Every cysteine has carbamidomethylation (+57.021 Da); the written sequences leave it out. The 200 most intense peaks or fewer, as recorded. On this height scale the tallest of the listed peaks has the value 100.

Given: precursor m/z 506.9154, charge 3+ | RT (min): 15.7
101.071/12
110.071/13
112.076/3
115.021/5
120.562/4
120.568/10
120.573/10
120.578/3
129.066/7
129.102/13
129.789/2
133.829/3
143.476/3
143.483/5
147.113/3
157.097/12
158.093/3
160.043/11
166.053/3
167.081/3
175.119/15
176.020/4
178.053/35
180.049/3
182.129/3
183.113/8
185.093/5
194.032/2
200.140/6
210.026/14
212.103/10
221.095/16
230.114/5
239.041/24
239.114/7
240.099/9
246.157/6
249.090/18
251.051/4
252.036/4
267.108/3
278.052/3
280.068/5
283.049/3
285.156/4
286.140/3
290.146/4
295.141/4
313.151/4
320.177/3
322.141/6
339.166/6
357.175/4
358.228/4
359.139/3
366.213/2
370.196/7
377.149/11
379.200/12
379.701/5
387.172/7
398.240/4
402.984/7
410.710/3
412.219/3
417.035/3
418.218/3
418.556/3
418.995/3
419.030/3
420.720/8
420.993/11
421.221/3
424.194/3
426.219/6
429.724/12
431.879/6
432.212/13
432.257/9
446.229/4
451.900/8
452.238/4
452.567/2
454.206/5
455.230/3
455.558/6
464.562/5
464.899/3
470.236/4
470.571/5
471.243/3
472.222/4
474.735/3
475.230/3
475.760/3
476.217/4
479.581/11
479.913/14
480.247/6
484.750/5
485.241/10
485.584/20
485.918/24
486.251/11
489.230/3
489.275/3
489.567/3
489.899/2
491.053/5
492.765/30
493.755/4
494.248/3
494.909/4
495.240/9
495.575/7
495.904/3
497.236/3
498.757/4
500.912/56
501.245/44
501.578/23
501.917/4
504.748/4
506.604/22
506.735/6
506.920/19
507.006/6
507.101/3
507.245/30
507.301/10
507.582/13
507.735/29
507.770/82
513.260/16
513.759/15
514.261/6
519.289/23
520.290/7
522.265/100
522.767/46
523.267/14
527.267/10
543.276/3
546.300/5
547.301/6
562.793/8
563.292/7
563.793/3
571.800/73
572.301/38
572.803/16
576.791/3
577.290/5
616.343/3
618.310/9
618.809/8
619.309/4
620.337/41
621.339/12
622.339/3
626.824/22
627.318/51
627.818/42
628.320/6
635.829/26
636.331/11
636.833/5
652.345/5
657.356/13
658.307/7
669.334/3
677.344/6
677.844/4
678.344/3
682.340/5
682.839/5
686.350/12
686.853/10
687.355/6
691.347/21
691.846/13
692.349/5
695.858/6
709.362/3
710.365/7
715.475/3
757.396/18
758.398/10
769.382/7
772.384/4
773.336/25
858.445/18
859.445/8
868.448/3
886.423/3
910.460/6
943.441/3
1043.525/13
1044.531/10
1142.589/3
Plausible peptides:
1) M[+15.9949]TQVGQTHTSGSIR (confidence 0.99)
Chemical formula: C60H103N21O23S
Monoisotopic mass: 1517.7256 Da
Stretches of unproven order: G11-I13
Assignments: imm Q (101.071) | imm H (110.071) | int. VG-CO (129.102) | int. VG (157.097) | y1-NH3 (158.093) | y1 (175.119) | b2-CH4SO (185.093) | int. TQ-H2O (212.103) | a2 (221.095) | int. TQ (230.114) | int. TH (239.114) | b2 (249.090) | int. QVG (285.156) | b3-CH4SO (313.151) | b3-H2O (359.139) | y7-H2O++ (370.196) | b3 (377.149) | y7++ (379.200) | y7++ isotope (379.701) | b4-CH4SO (412.219) | y8-H2O++ (420.720) | y8-H2O++ isotope (421.221) | int. GQTH (424.194) | y8++ (429.724) | y4 (432.257) | b4 (476.217) | y9-H2O++ (484.750) | y9-NH3++ (485.241) | prec-CH4SO+++ (485.584) | prec-CH4SO+++ isotope (485.918) | prec-CH4SO+++ 2nd isotope (486.251) | y9++ (493.755) | prec-H2O+++ (500.912) | prec-H2O+++ isotope (501.245) | prec-H2O+++ 2nd isotope (501.578) | prec+++ (506.920) | y10-H2O++ (513.260) | y10-H2O++ isotope (513.759) | y10-H2O++ 2nd isotope (514.261) | y5 (519.289) | y5 isotope (520.290) | y10++ (522.265) | y10++ isotope (522.767) | y10++ 2nd isotope (523.267) | y11-H2O++ (562.793) | y11-H2O++ isotope (563.292) | y11-H2O++ 2nd isotope (563.793) | y11++ (571.800) | y11++ isotope (572.301) | y11++ 2nd isotope (572.803) | y6 (620.337) | y6 isotope (621.339) | y6 2nd isotope (622.339) | y12-H2O++ (626.824) | y12-NH3++ (627.318) | y12-NH3++ isotope (627.818) | y12-NH3++ 2nd isotope (628.320) | y12++ (635.829) | y12++ isotope (636.331) | y12++ 2nd isotope (636.833) | y13-H2O++ (677.344) | y13-H2O++ isotope (677.844) | y13-H2O++ 2nd isotope (678.344) | y13++ (686.350) | y13++ isotope (686.853) | y13++ 2nd isotope (687.355) | y7 (757.396) | y7 isotope (758.398) | y8 (858.445) | y8 isotope (859.445) | y10 (1043.525) | y10 isotope (1044.531) | y11 (1142.589)

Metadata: The sample was digested using trypsin. Note that the instrument was Orbitrap Ascend.